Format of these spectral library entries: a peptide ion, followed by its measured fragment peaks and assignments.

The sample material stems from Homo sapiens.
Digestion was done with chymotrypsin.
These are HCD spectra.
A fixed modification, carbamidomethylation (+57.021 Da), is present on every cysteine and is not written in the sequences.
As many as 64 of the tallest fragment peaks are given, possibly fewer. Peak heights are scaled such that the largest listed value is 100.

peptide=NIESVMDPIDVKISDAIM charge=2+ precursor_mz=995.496
1. [178.311, 17]
2. [178.317, 26]
3. [200.140, 64] "a2"
4. [201.124, 11]
5. [228.135, 65] "b2"
6. [229.155, 12]
7. [263.143, 10] "y2"
8. [294.168, 22]
9. [298.141, 12]
10. [326.172, 13] "int(DPI)"
11. [357.178, 38] "b3"
12. [387.188, 10] "int(ISDA)"
13. [426.200, 46] "b4-H2O"
14. [444.210, 19] "b4"
15. [466.753, 19]
16. [497.273, 11]
17. [515.284, 21] "a5"
18. [523.294, 17]
19. [525.268, 55] "b5-H2O"
20. [543.279, 10] "b5"
21. [553.336, 9] "int(PIDVK)"
22. [562.219, 10]
23. [579.837, 12]
24. [628.368, 19]
25. [666.420, 11] "int(PIDVKI)"
26. [671.309, 10]
27. [707.379, 11]
28. [716.385, 11]
29. [751.904, 15]
30. [777.419, 24] "y7"
31. [789.347, 12] "b7"
32. [800.411, 11]
33. [809.417, 100]
34. [819.413, 19]
35. [851.962, 14]
36. [865.958, 45]
37. [868.479, 13]
38. [876.487, 15] "y8"
39. [898.472, 12]
40. [907.477, 62]
41. [916.483, 26]
42. [932.496, 18]
43. [939.516, 30]
44. [939.956, 15]
45. [941.987, 11]
46. [982.498, 11]
47. [987.493, 48]
48. [991.515, 12] "y9"
49. [1045.580, 33]
50. [1052.600, 29]
51. [1054.542, 11]
52. [1112.570, 28]
53. [1114.552, 12]
54. [1158.665, 44]
55. [1167.625, 9]
56. [1201.651, 63] "y11"
57. [1215.686, 14]
58. [1298.667, 13] "y12-H2O"
59. [1316.678, 25] "y12"
60. [1431.760, 10]
61. [1447.718, 30] "y13"
62. [1617.822, 15]
63. [1633.817, 10] "y15"
64. [1634.821, 11] "y15 iso1"
Confidence: very high

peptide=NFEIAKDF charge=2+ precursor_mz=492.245
1. [102.055, 4] "immonium E"
2. [120.081, 47] "immonium F"
3. [129.103, 51]
4. [130.066, 9]
5. [166.087, 10] "y1"
6. [172.076, 2]
7. [175.087, 12]
8. [178.313, 2]
9. [189.103, 2]
10. [197.129, 2]
11. [200.071, 2]
12. [200.140, 38] "int(AK)"
13. [215.140, 4] "int(EI-CO)"
14. [216.114, 2]
15. [217.098, 23]
16. [226.119, 3]
17. [234.124, 100] "a2"
18. [235.108, 11]
19. [243.135, 5] "int(EI)"
20. [244.130, 4] "int(KD)"
21. [245.093, 15] "b2-NH3"
22. [249.124, 9] "int(FE-CO)"
23. [262.119, 30] "b2"
24. [263.103, 3] "y2-H2O"
25. [277.119, 9] "int(FE)"
26. [281.114, 7] "y2"
27. [287.104, 4]
28. [296.161, 3] "int(EIA-H2O)"
29. [313.224, 5] "int(IAK)"
30. [314.172, 4] "int(EIA)"
31. [315.167, 11] "int(AKD)"
32. [329.114, 2]
33. [332.125, 6]
34. [356.125, 2]
35. [357.109, 6]
36. [372.193, 2]
37. [373.152, 2] "b3-H2O"
38. [374.136, 6] "b3-NH3"
39. [379.160, 17]
40. [391.163, 22] "b3"
41. [392.681, 3]
42. [400.188, 4]
43. [401.686, 2]
44. [409.210, 33] "y3"
45. [424.257, 2]
46. [428.252, 13] "int(IAKD)"
47. [440.218, 8]
48. [442.268, 3] "int(EIAK)"
49. [445.210, 2]
50. [466.215, 3]
51. [471.225, 3]
52. [475.220, 11]
53. [480.247, 38] "y4"
54. [490.232, 2]
55. [539.284, 13]
56. [557.295, 12]
57. [575.319, 2] "y5-H2O"
58. [593.331, 28] "y5"
59. [704.363, 19] "y6-H2O"
60. [714.348, 3]
61. [722.374, 25] "y6"
62. [771.474, 3]
63. [879.427, 8]
64. [886.501, 3]
Confidence: very high

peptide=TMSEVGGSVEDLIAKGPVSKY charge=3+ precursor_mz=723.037
1. [157.098, 11]
2. [205.101, 15] "a2"
3. [216.135, 3]
4. [217.082, 5]
5. [233.096, 8] "b2"
6. [233.165, 24]
7. [261.160, 12]
8. [263.143, 4]
9. [310.177, 2] "y2"
10. [316.151, 2] "int(SEV)"
11. [320.127, 3] "b3"
12. [323.209, 3]
13. [397.210, 3] "y3"
14. [431.161, 3] "b4-H2O"
15. [449.172, 3] "b4"
16. [451.755, 2]
17. [452.256, 4]
18. [461.261, 2]
19. [494.801, 3]
20. [499.291, 2]
21. [499.793, 5]
22. [503.305, 5]
23. [503.806, 10]
24. [508.297, 6]
25. [508.798, 17]
26. [517.302, 4]
27. [517.803, 10]
28. [543.803, 2]
29. [583.324, 5]
30. [591.828, 23]
31. [592.329, 100]
32. [650.353, 6] "y6"
33. [665.863, 3]
34. [668.411, 2]
35. [705.439, 2]
36. [778.448, 4] "y7"
37. [781.927, 3] "y15++"
38. [810.438, 18] "y16++"
39. [819.464, 3]
40. [820.466, 4]
41. [849.485, 7] "y8"
42. [859.972, 11] "y17++"
43. [861.449, 4]
44. [903.504, 2]
45. [920.512, 4]
46. [921.514, 6]
47. [924.494, 3] "y18++"
48. [959.005, 2] "y19-H2O++"
49. [962.570, 4] "y9"
50. [968.010, 20] "y19++"
51. [989.546, 2]
52. [1016.588, 2]
53. [1033.596, 6]
54. [1034.599, 13]
55. [1075.654, 3] "y10"
56. [1085.594, 4]
57. [1086.597, 12]
58. [1181.667, 3]
59. [1182.649, 14]
60. [1183.650, 52]
61. [1190.681, 3] "y11"
62. [1294.752, 2]
63. [1319.724, 4] "y12"
64. [1619.867, 2] "y16"
Confidence: very high

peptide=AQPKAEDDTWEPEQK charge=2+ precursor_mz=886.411
1. [147.113, 2] "y1"
2. [166.050, 1]
3. [172.109, 1] "a2"
4. [183.077, 7] "b2-NH3"
5. [200.104, 14] "b2"
6. [226.156, 21] "int(PK)"
7. [227.103, 2] "int(EP)"
8. [242.151, 4]
9. [244.130, 1]
10. [257.162, 3] "y2-H2O"
11. [258.146, 5] "y2-NH3"
12. [275.172, 7] "y2"
13. [297.193, 4] "int(PKA)"
14. [313.188, 1]
15. [355.163, 6] "int(PEQ)"
16. [386.205, 1] "y3-H2O"
17. [423.189, 3]
18. [426.236, 3] "int(PKAE)"
19. [483.258, 2] "y4-H2O"
20. [484.242, 2] "y4-NH3"
21. [496.290, 4] "b5"
22. [501.269, 48] "y4"
23. [541.264, 4] "int(PKAED)"
24. [609.290, 2]
25. [612.301, 4] "y5-H2O"
26. [625.333, 2] "b6"
27. [630.312, 6] "y5"
28. [656.291, 5] "int(PKAEDD)"
29. [738.339, 5] "y12++"
30. [740.360, 2] "b7"
31. [757.339, 3]
32. [777.860, 5] "y13-H2O++"
33. [786.866, 100] "y13++"
34. [816.392, 4] "y6"
35. [841.890, 3] "y14-H2O++"
36. [842.331, 7]
37. [842.387, 3] "y14-NH3++"
38. [847.313, 1]
39. [854.486, 1]
40. [855.388, 2] "b8"
41. [868.895, 3]
42. [877.409, 2] "precursor-H2O++"
43. [917.439, 8] "y7"
44. [943.418, 7]
45. [975.409, 1]
46. [1032.467, 8] "y8"
47. [1044.467, 1]
48. [1054.452, 3]
49. [1072.462, 30]
50. [1142.514, 2] "b10"
51. [1147.495, 7] "y9"
52. [1162.564, 19]
53. [1220.569, 2]
54. [1253.550, 2] "b11-H2O"
55. [1258.526, 1] "y10-H2O"
56. [1271.559, 11] "b11"
57. [1276.538, 11] "y10"
58. [1298.558, 5]
59. [1347.575, 25] "y11"
60. [1426.617, 2]
61. [1475.670, 3] "y12"
62. [1497.654, 3] "b13"
63. [1554.712, 2] "y13-H2O"
64. [1572.722, 25] "y13"
Confidence: very high